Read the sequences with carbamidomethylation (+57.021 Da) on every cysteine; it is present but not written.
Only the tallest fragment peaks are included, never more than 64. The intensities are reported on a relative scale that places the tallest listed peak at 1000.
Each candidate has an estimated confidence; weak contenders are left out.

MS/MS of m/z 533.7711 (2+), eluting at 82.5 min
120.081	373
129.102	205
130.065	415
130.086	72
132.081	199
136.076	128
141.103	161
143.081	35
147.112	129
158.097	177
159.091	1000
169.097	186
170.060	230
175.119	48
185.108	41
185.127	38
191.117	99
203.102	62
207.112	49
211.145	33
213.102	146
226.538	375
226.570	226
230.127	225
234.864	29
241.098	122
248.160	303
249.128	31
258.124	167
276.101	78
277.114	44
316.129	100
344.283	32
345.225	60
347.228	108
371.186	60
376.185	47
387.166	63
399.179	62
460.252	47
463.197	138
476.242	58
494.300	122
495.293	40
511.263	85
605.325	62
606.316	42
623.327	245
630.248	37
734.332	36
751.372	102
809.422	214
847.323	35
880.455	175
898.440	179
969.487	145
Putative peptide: WAWEFVTK, 99%
Elemental formula: C54H71N11O12 | Precursor mass error: -0.7 ppm | Intensity explained: 45% | Backbone bonds with an ion: 6 of 7 | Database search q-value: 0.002 | From protein: Alanine--tRNA ligase (alaS, A0AAE5XBR6) | Residues: 106-113 | Protein's organism: Fervidobacterium changbaicum | Neutral mass: 1065.528 Da | Termini: one end was not made by the enzyme | Stretches of unproven order: W3-E4
Annotation: 159.091 imm. W, 120.081 imm. F, 248.160 y2+, 230.127 a2+, 809.422 y6+, 129.102 y1-H2O+, 880.455 y7+, 258.124 b2+, 463.197 int. WEF, 147.112 y1+, 494.300 y4+, 347.228 y3+, 130.086 y1-NH3+, 387.166 int. AWE, 605.325 y5-H2O+, 376.185 int. EFV, 606.316 y5-NH3+

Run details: The biological source of the sample is Fervidobacterium changbaicum. Recorded for this sample: strain: CBS-1; genome: CP026721. The digest was prepared with trypsin. Spectrometer: Orbitrap Exploris 480.